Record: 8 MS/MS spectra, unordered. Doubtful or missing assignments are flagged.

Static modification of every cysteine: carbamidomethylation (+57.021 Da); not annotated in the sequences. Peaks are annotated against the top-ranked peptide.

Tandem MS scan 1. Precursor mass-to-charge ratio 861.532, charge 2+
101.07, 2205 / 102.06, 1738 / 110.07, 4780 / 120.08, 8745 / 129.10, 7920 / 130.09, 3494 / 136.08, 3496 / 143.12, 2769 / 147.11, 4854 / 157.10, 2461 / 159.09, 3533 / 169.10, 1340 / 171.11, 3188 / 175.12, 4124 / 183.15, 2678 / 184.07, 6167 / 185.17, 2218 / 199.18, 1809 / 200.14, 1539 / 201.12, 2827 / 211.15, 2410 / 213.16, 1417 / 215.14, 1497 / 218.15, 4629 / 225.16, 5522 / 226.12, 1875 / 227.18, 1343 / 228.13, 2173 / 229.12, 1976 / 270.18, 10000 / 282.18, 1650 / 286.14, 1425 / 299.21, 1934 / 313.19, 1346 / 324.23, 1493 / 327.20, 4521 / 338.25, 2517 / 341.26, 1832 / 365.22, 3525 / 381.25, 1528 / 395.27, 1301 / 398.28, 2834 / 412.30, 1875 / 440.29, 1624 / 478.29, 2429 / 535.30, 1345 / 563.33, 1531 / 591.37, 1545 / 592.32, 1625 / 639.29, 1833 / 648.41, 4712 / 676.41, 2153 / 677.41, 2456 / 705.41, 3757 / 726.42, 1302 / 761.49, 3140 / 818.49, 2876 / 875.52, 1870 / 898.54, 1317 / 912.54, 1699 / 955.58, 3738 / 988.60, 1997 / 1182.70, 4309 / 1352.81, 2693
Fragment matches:
y1: 147.11
y2: 218.15
y3: 365.22
y6: 648.41
y7: 761.49
y9: 955.58
y9++: 478.29
y12: 1182.70
y14: 1352.81
b2: 157.10
b3: 270.18
y1-NH3: 130.09
y2-H2O: 200.14
y2-NH3: 201.12
a2: 129.10
internal GI-CO: 143.12
internal GI: 171.11
internal IV-CO: 185.17
internal LL-CO: 199.18
internal IV: 213.16
internal LL: 227.18
internal GLG: 228.13
internal GIVG: 327.20
imm. H: 110.07
imm. F: 120.08
Likeliest peptide: VGIVGLGGIGHLGLLFAK with an M+1 precursor
Confidence: 0.99
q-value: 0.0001 | Protein match: alcohol dehydrogenase (NADP(+)) (NCU00260, Q7RZV3)

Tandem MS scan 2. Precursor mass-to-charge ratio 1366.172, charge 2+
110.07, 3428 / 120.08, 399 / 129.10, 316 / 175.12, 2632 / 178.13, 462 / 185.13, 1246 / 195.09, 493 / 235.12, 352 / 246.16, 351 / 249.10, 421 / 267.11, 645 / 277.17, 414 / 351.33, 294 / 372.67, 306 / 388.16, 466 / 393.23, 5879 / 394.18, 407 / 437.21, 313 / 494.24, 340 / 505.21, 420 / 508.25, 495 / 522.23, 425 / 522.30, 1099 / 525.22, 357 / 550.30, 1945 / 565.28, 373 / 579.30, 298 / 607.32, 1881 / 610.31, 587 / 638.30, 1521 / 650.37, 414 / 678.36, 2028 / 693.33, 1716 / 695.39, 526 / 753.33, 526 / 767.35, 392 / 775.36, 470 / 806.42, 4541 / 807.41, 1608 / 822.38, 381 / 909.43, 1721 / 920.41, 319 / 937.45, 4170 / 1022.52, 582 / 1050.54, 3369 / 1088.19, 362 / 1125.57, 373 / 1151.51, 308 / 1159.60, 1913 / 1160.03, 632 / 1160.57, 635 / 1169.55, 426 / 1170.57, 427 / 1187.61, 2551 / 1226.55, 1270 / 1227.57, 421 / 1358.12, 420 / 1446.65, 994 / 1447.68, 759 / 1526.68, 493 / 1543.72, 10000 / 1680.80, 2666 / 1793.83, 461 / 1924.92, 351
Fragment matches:
y1: 175.12
y2: 246.16
y3: 393.23
y4: 508.25
y5: 579.30
y6: 693.33
y7: 822.38
y10: 1169.55
y13: 1446.65
y14: 1543.72
y15: 1680.80
y17: 1924.92
b2: 185.13
b5: 550.30
b6: 607.32
b7: 678.36
b8: 806.42
b9: 937.45
b10: 1050.54
b11: 1187.61
y14-NH3: 1526.68
b11-NH3: 1170.57
a5: 522.30
a7: 650.37
internal HG: 195.09
internal HP: 235.12
internal EH-H2O: 249.10
internal EH: 267.11
internal GAQM: 388.16
internal HGAQ: 394.18
internal AVEH: 437.21
internal PGYGF: 522.23
imm. H: 110.07
imm. F: 120.08
Likeliest peptide: IAVEHGAQMIHPGYGFLSENADFAR with an M+1 precursor
Confidence: 0.99
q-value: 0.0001 | Protein match: Pyruvate carboxylase (suc, Q7SHV6)

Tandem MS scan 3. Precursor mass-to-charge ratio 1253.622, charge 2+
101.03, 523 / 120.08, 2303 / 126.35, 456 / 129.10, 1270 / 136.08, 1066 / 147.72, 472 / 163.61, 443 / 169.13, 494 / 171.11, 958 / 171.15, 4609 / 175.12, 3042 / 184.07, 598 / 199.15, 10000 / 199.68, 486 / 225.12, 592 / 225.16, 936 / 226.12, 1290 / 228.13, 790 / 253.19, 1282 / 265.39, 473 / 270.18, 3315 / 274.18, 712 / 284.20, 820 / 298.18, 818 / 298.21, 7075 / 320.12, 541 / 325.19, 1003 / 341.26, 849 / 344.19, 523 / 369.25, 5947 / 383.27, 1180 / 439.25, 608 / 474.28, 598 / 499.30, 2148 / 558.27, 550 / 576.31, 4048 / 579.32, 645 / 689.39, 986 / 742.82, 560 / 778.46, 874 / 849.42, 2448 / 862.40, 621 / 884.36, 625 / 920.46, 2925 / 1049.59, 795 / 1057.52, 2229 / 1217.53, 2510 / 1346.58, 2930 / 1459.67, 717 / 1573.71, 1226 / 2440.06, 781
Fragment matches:
y1: 175.12
y2: 274.18
y6: 576.31
y7: 689.39
y8: 849.42
y9: 920.46
y10: 1057.52
y12: 1346.58
y13: 1459.67
y14: 1573.71
b2: 199.15
b3: 298.21
b4: 369.25
y3-NH3: 344.19
a2: 171.15
a4: 341.26
internal VA: 171.11
internal NI: 228.13
internal VVA: 270.18
internal VAI: 284.20
internal GDF: 320.12
internal VVAI: 383.27
imm. F: 120.08
Likeliest peptide: VVVAIGDFMNIECHACIGGTSVR with an M+1 precursor
Confidence: 0.90
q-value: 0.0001 | Protein match: ATP-dependent RNA helicase eIF4A (tif-1, Q7RV88)

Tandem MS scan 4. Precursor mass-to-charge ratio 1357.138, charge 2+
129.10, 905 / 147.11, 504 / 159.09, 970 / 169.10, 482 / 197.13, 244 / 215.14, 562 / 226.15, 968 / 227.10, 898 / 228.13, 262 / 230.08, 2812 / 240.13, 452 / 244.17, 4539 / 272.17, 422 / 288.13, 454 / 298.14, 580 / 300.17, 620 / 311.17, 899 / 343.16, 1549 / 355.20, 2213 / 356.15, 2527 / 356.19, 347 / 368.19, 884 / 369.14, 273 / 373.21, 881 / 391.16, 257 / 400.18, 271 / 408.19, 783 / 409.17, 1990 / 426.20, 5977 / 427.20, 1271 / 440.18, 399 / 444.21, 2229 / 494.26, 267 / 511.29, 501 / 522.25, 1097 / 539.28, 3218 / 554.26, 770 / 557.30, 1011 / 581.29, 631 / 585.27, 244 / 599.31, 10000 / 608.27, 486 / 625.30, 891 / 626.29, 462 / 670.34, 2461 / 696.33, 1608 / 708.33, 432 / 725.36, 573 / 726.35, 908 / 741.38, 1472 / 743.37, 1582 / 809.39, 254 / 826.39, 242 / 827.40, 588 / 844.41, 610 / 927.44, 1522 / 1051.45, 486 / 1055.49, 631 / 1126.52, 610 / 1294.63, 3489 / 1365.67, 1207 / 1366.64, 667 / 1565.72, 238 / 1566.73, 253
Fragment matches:
y1: 147.11
y2: 244.17
y3: 373.21
y5: 599.31
y6: 670.34
y7: 741.38
y9: 927.44
y10: 1055.49
y11: 1126.52
y13: 1294.63
y14: 1365.67
b2: 230.08
b3: 343.16
b4: 444.21
b5: 557.30
b6: 743.37
y1-H2O: 129.10
y2-H2O: 226.15
y3-H2O: 355.20
y5-H2O: 581.29
b4-H2O: 426.20
b5-H2O: 539.28
b6-H2O: 725.36
b6-NH3: 726.35
b7-NH3: 827.40
internal AP: 169.10
internal LT-H2O: 197.13
internal LT: 215.14
internal PE: 227.10
internal NL: 228.13
internal APA: 240.13
internal WT: 288.13
internal EAP: 298.14
internal LW: 300.17
internal APAA: 311.17
internal PEE: 356.15
internal PAAQ: 368.19
internal PAAQGE: 554.26
imm. W: 159.09
Likeliest peptide: DNLTLWTSSEAEAPAAQGEAAPEEPK with an M+1 precursor
Confidence: 0.99
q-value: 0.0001 | Protein match: 14-3-3 family protein 7 (nfh-2, Q7RVK6)

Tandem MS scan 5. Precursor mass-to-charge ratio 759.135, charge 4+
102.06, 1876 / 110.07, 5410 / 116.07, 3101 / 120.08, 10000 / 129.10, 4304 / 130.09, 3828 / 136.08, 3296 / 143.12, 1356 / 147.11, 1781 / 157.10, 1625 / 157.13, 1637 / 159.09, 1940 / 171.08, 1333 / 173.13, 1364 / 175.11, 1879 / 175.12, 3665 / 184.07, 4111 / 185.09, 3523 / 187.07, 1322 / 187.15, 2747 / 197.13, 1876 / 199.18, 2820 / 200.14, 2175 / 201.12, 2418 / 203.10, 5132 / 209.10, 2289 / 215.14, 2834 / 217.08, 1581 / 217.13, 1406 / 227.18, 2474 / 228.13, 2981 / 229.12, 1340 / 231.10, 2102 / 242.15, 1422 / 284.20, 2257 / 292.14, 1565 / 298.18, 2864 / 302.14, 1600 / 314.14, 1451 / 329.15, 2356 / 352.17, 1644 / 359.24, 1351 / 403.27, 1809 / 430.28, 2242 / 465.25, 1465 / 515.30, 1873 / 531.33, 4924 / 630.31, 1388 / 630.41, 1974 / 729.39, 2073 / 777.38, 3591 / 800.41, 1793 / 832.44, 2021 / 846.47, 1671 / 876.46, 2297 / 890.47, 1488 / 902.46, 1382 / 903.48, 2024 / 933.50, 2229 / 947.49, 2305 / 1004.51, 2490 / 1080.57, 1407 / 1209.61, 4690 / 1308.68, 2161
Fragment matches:
y1: 175.12
y3: 359.24
y4: 430.28
y5: 531.33
y8: 846.47
y9: 933.50
y10: 1080.57
b2: 217.08
b7: 777.38
b8: 890.47
b9: 1004.51
internal HVD: 352.17
imm. E: 102.06
imm. H: 110.07
imm. F: 120.08
Likeliest peptide: TDGKDFLINLIDSP[Oxidation]GHVDFSSEVTAALR
Confidence: 0.35
Lower-ranked matches: TDGKDFLINLIDSPGH[Oxidation]VDFSSEVTAALR (prob. 0.05)

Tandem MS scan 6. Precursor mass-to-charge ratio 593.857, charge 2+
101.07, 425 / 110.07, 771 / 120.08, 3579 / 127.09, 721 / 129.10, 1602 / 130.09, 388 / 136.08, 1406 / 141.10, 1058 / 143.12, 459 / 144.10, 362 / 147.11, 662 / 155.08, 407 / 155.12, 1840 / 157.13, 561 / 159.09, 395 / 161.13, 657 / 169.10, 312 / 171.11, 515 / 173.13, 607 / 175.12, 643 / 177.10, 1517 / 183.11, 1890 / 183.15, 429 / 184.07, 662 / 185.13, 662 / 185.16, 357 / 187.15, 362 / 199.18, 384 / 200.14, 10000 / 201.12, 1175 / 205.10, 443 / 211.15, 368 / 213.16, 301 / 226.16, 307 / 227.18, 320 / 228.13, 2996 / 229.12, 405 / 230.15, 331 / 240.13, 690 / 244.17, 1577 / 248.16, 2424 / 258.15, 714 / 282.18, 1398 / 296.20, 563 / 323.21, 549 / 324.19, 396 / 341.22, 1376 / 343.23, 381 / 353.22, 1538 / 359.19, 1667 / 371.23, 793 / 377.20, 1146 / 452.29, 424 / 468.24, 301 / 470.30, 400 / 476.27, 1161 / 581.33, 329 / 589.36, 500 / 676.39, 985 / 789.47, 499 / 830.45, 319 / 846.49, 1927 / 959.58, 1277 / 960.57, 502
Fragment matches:
y1: 161.13
y2: 248.16
y3: 377.20
y4: 476.27
y5: 589.36
y6: 676.39
y7: 789.47
y8: 846.49
y9: 959.58
b2: 228.13
b3: 341.22
y1-H2O: 143.12
y1-NH3: 144.10
y2-H2O: 230.15
y3-H2O: 359.19
b3-H2O: 323.21
b3-NH3: 324.19
b6-NH3: 581.33
a2: 200.14
internal LG: 171.11
internal LS-CO: 173.13
internal LS-H2O: 183.11
internal LV-CO: 185.16
internal LL-CO: 199.18
internal LS: 201.12
internal LV: 213.16
internal LL: 227.18
internal VE: 229.12
internal GLS-H2O: 240.13
internal GLS: 258.15
internal LGLS: 371.23
Likeliest peptide: NLLGLSLVESK[Methyl]
Confidence: 0.35
Lower-ranked matches: NLLGLSLVE[Methyl]SK (prob. 0.05)

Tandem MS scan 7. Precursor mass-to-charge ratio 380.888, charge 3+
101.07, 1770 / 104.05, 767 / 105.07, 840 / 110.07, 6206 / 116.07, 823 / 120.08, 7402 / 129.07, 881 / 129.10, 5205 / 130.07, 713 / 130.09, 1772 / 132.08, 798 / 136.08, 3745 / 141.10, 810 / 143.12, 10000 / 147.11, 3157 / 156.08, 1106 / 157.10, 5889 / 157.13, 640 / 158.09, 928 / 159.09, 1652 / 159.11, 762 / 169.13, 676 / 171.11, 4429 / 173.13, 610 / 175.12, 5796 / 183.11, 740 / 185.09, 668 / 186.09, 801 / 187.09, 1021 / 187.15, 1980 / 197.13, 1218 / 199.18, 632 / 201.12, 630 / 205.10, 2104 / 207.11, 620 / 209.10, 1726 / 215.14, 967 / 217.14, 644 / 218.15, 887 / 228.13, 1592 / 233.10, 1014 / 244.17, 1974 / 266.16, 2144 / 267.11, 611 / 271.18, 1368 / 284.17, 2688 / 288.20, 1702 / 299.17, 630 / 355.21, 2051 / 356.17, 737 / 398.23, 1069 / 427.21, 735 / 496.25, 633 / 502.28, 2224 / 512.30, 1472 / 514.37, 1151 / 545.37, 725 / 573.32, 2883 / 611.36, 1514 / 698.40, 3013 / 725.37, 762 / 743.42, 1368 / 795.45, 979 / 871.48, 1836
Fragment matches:
y1: 147.11
y2: 284.17
y3: 355.21
y4: 502.28
y5: 573.32
y7: 743.42
y9: 871.48
b2: 171.11
y1-H2O: 129.10
y1-NH3: 130.09
y2-H2O: 266.16
a2: 143.12
internal GAG: 186.09
internal AVG: 228.13
internal AVGA: 299.17
internal FAH: 356.17
internal AFAH: 427.21
imm. H: 110.07
imm. F: 120.08
Likeliest peptide: VAVGAGLAFAHK
Confidence: 0.99
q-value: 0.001 | Protein match: Pyruvate dehydrogenase E1 component subunit alpha (ace-2, Q7RYJ2) | Peptide ends: one end was not made by the enzyme

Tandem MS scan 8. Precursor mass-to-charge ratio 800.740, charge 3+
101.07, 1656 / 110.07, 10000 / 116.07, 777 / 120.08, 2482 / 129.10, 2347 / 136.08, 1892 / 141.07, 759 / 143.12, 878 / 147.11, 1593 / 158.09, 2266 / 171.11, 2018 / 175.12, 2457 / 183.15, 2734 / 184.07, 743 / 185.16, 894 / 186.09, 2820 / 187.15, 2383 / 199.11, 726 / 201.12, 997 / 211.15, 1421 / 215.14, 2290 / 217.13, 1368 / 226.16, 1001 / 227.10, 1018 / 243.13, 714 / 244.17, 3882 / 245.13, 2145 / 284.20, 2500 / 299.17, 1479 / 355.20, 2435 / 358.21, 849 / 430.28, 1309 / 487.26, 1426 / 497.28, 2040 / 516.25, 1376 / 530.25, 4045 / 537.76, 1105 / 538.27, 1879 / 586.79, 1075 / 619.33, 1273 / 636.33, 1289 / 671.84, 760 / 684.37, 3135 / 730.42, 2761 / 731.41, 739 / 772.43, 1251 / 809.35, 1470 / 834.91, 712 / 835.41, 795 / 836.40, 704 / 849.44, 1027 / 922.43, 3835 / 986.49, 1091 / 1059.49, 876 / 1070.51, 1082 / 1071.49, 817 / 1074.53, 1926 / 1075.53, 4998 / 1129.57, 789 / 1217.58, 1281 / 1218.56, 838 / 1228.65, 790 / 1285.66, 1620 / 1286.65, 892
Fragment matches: none made
Likeliest peptide: unassigned

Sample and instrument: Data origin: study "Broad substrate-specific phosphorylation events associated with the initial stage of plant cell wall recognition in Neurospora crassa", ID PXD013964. Organism(s): Neurospora crassa. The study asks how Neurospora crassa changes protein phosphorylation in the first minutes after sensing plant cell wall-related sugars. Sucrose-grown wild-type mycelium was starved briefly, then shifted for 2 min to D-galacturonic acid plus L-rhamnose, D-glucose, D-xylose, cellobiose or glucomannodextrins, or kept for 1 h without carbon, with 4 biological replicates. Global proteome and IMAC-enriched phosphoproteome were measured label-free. Mycelia lysed, reduced, alkylated, trypsin digested, C18 desalted; 200 µg peptides enriched for phosphopeptides by Fe3+-NTA IMAC; label-free LC-MS/MS on Q Exactive (HF) for global and phospho-proteome. Experimental condition: strain: FGSC 2489; genotype: wild type; medium: Vogel's salts, pre-grown on 2% sucrose; treatment: cellobiose; dose: 0.5%; time: 2 minute. enzyme=trypsin.